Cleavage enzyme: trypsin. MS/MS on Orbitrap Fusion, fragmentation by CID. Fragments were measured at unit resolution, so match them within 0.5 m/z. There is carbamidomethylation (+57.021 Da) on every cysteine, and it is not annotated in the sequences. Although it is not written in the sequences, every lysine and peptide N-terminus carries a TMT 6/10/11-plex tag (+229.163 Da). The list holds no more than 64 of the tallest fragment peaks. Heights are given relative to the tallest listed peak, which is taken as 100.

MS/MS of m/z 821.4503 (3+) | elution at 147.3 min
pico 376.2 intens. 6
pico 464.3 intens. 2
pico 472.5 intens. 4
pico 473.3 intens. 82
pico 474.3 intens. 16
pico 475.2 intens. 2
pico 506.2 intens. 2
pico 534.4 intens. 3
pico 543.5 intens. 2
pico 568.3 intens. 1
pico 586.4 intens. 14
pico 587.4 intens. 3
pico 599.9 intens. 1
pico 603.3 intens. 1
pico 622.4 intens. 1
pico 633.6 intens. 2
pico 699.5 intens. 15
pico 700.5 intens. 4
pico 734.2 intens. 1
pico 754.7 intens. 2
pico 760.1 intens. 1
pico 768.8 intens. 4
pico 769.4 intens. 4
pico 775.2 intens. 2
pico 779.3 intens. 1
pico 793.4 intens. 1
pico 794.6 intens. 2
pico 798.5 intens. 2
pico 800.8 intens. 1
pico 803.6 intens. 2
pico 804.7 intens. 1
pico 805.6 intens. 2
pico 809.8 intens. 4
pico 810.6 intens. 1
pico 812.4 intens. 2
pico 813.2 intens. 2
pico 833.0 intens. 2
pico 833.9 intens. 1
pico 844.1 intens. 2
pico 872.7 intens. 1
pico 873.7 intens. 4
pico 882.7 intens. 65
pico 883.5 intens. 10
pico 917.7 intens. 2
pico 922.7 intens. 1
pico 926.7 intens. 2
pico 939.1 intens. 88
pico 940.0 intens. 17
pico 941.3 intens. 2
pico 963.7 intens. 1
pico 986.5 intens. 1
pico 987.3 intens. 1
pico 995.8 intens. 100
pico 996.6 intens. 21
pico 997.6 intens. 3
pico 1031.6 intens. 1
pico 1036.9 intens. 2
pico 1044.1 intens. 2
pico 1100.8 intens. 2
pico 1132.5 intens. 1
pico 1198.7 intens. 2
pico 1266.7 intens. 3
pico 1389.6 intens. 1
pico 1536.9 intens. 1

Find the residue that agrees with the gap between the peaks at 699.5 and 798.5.
The residue mass of valine (V) is 99.1, which matches the gap of 99.0.

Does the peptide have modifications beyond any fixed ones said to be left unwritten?
None.

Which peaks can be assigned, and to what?
y1 +K: 376.2
y2 +P: 473.3
y3 +L: 586.4
y4 +L: 699.5
y5 +V: 798.5
b4: 769.4
b10^2: 768.8
b11^2 +Q: 833.0
b12^2 +V: 882.7
b13^2 +L: 939.1
b14^2 +L: 995.8
b15^2 +P: 1044.1
y2 M+1: 474.3
y3 M+1: 587.4
y4 M+1: 700.5

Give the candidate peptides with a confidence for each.
1. YTFQDFTEQFQVLLPK (0.99)

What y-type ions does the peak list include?
y1, y2, y3, y4 and y5.

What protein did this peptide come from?
Unconventional myosin-IXb (MYO9B, Q13459), residues 893 to 908.